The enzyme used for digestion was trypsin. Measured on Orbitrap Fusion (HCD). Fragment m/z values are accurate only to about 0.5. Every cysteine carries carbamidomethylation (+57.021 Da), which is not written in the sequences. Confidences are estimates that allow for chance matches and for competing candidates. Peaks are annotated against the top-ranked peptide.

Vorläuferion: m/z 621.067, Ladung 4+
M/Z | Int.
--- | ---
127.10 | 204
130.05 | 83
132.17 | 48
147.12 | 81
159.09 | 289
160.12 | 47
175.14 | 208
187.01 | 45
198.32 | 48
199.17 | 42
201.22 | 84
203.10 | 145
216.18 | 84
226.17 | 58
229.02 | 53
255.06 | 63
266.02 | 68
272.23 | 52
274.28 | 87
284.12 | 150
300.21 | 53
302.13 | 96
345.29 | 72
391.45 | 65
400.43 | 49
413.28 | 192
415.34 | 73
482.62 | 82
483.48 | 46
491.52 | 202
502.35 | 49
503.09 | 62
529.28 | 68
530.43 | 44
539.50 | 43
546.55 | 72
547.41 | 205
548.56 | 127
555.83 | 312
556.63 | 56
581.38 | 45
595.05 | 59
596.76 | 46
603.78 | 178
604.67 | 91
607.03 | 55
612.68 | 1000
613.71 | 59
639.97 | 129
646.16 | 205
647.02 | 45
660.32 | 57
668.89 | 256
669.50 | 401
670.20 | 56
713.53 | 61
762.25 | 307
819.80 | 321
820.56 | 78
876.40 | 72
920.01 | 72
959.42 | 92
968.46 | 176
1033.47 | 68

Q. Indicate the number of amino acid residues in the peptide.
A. Residue count: 21.

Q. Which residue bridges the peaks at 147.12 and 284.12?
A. Observed 137.00, residue mass 137.06, matched to histidine (H).

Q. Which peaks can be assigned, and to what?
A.
147.12	y1
284.12	y2
491.52	y8^2+
555.83	y9^2+
612.68	y10^2+
668.89	y11^2+
762.25	y12^2+
819.80	y13^2+
968.46	y16^2+
203.10	b2
547.41	b5
274.28	b5^2+
959.42	b9
130.05	y1-NH3
529.28	b5-H2O
175.14	a2
159.09	immonium W

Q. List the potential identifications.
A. AMTNEPSIDWLLENQDKIVHK
ID confidence: 99%
Also possible: none